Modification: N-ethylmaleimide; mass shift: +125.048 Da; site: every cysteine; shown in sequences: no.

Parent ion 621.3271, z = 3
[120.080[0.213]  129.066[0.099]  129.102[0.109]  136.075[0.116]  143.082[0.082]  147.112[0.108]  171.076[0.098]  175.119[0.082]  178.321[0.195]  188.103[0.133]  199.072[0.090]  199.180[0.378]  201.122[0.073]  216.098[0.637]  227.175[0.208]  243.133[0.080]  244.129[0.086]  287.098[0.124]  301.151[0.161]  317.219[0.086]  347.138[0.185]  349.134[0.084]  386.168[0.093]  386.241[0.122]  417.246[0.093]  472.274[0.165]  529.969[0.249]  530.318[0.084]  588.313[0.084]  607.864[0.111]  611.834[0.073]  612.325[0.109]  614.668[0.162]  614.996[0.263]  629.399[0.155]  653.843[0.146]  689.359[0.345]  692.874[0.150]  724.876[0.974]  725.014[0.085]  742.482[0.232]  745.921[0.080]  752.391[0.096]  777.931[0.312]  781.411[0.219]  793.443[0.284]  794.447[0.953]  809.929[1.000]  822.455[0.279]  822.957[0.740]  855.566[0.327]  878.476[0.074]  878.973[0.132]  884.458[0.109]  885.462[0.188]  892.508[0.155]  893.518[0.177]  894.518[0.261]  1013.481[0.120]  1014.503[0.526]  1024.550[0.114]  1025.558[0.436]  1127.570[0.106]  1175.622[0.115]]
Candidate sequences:
#1 SGVGIAAMGVLRPDLM[Oxidation]MK 45%
#2 SGVGIAAMGVLRPDLMM[Oxidation]K 45%
Localization is not certain.
Fragment matches for the first candidate: y1 (147.11), y10 (1175.62), y10(2+) (588.31), y11(2+) (653.84), y12(2+) (689.36), y13(2+) (724.88), y14(2+) (781.41), y15(2+) (809.93), b3 (244.13), b4 (301.15), y1-18 (129.10), y13-64(2+) (692.87), y15-64(2+) (777.93), y17-18(2+) (878.97)

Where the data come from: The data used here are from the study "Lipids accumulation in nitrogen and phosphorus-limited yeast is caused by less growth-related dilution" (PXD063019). The study covers Yarrowia lipolytica and Rhodotorula toruloides. Sample conditions: strain: IFO0880; material: cells; method: label-free data-dependent acquisition, Orbitrap Fusion Lumos. Digestion protease: trypsin. Fragmented by HCD.